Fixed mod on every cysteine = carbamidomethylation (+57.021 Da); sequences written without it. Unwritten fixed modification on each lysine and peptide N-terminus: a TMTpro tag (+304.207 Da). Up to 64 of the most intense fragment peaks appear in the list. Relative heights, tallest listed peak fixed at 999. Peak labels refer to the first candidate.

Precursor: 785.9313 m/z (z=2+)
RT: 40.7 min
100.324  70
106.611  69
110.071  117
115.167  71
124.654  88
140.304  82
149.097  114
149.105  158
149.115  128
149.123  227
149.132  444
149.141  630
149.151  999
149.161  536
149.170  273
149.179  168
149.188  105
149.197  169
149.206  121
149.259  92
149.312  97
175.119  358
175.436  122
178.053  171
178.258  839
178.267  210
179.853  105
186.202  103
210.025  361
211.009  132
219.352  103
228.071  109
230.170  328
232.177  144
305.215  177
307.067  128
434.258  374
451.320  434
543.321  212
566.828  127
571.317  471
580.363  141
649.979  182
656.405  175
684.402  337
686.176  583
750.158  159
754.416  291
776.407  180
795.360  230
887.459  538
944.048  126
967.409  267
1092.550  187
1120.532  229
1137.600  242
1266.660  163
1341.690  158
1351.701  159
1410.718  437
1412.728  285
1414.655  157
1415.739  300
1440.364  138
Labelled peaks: 451.32 = y1 +K | 580.36 = y2 +E | 887.46 = y4 +CF | 1137.60 = y6 +HI | 434.26 = b1 +E | 571.32 = b2 +H | 684.40 = b3 +I | 1120.53 = b6 +CFE | 543.32 = a2 | 656.41 = a3 | 1092.55 = a6 | 110.07 = imm. H | 305.22 = intact tag
Leading candidate: EHICFEK
P(correct): 0.90
Chemical formula: C58[13C]14H113N13[15N]4O19S | Mass error: +0.6 ppm | Bond coverage: 5 of 6 | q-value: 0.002 | Observed mass: 1569.848 Da | Stretches of unproven order: C4-F5

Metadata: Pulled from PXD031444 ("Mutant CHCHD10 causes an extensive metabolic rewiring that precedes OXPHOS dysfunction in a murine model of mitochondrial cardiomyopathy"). This sample is of Mus musculus origin. Experimental condition: material: heart. The peptides result from digestion with trypsin. Run on Orbitrap Fusion Lumos, fragmented with HCD.